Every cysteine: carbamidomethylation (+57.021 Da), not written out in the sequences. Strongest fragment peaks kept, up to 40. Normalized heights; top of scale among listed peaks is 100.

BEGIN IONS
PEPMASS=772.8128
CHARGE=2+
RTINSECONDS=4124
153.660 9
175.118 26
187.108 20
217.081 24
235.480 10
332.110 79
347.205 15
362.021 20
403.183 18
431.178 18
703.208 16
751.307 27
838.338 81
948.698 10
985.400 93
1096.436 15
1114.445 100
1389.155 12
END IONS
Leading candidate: TDDVEFSCEDATR (confidence 0.99)
Theoretical neutral mass: 1543.6097 Da | Mass error: +0.9 ppm | Matched intensity: 84% | Backbone bonds with an ion: 8 of 12 | Source protein: 2-isopropylmalate synthase (leuA, O67862) | Position in protein: 133-145 | Taxon: Aquifex aeolicus | Precursor neutral mass: 1543.611 Da | Stretches of unproven order: T1-D2, C8-D10, A11-T12
Marked peaks: 175.118 y1, 347.205 y3, 751.307 y6, 838.338 y7, 985.400 y8, 1114.445 y9, 217.081 b2, 332.110 b3, 431.178 b4, 1096.436 y9-H2O, 403.183 a4

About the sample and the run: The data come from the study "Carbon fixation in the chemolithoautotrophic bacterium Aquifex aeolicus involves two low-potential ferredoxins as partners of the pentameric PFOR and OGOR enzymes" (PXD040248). The sample analysed here came from Aquifex aeolicus. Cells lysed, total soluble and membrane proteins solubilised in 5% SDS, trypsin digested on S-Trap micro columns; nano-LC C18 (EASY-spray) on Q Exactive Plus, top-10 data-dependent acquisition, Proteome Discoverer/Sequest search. Sample conditions: strain: VF5; material: cells; medium: SME mineral medium with thiosulfate under H2/CO2; time: late exponential phase; extract: total protein extract (5% SDS), S-Trap digestion. Digested with trypsin. Fragmentation used: HCD.